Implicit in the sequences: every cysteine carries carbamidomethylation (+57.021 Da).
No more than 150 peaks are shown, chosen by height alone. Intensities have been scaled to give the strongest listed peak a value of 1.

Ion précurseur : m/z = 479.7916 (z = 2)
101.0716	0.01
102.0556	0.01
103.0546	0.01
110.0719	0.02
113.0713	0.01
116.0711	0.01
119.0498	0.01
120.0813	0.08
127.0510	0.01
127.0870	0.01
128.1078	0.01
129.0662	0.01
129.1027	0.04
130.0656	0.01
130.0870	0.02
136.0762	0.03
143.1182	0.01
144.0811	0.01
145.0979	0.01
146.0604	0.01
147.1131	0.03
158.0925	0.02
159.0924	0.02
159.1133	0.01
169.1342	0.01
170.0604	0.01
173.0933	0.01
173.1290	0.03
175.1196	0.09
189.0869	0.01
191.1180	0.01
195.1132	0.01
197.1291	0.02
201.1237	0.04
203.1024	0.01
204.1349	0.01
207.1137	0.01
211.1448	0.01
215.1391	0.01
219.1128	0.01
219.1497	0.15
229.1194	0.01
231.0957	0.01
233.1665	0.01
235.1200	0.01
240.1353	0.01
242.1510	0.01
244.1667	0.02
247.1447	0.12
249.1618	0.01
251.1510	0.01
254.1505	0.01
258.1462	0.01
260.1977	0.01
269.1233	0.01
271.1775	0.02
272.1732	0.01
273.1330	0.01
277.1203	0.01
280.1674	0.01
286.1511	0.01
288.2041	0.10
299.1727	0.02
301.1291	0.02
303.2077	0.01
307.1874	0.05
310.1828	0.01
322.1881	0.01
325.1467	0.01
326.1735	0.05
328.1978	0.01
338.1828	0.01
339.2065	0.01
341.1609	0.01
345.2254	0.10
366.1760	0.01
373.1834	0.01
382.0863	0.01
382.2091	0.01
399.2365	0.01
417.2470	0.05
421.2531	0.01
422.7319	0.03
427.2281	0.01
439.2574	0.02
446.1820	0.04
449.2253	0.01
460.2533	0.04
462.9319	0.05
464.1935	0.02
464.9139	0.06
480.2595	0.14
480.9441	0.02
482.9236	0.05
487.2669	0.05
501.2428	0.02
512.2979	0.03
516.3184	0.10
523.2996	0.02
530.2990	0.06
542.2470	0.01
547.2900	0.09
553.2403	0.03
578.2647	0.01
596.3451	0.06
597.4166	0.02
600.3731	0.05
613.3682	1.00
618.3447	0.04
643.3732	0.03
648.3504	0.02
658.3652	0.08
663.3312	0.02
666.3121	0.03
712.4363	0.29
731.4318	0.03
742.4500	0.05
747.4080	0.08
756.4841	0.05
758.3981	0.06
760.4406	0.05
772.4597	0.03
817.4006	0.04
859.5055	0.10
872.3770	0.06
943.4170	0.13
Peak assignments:
m/z 175.1196: y1 +R
m/z 288.2041: y2 +L
m/z 417.2470: y3 +E
m/z 516.3184: y4 +V
m/z 613.3682: y5 +P
m/z 307.1874: y5++
m/z 712.4363: y6 +V
m/z 859.5055: y7 +F
m/z 247.1447: b2 +VF
m/z 158.0925: y1-NH3
m/z 271.1775: y2-NH3
m/z 399.2365: y3-H2O
m/z 596.3451: y5-NH3
m/z 421.2531: y7-H2O++
m/z 219.1497: a2
m/z 169.1342: internal VP-CO
m/z 197.1291: internal VP
m/z 201.1237: internal VE-CO
m/z 229.1194: internal VE
m/z 326.1735: internal PVE
m/z 439.2574: internal PVEL
m/z 102.0556: immonium E
m/z 120.0813: immonium F
Best match: VFVPVELR, probability 99%
Modified residues: none
Formula: C46H75N11O11
Theoretical neutral mass: 957.5648 Da
Bond coverage: 7 of 7
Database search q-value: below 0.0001
Taxon: Toxoplasma gondii
Neutral mass: 957.569 Da
Residues whose order the peaks leave open: none

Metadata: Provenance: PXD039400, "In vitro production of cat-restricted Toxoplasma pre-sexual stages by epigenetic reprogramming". The study's record names Homo sapiens and Toxoplasma gondii RH. Experimental condition: strain: RH AP2XII-1 mAID / AP2XI-2 mAID; material: infected human foreskin fibroblast cells; genotype: AP2XII-1 and AP2XI-2 conditional double knockdown (auxin-inducible degron); treatment: indole-3-acetic acid (AP2 depletion); time: 48 h; medium: DMEM with 10% fetal bovine serum. Protease used: trypsin. For these measurements the instrument was Q Exactive HF.